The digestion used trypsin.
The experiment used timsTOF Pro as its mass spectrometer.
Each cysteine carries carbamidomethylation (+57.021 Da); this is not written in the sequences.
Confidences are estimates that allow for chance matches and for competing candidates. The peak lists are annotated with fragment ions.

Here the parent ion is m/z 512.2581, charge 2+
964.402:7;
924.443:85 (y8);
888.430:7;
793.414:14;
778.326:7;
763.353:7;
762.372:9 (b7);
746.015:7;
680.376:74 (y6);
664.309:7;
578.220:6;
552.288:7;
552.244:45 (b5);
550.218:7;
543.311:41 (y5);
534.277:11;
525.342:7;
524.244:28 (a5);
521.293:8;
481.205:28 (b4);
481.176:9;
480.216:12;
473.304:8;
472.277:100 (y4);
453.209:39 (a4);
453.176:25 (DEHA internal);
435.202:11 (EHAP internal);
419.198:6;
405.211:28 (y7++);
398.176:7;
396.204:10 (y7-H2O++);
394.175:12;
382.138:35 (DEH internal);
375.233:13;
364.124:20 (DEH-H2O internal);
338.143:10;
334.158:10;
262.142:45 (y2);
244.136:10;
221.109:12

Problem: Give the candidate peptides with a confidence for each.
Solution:
#1 VDEHAPLDK: 99%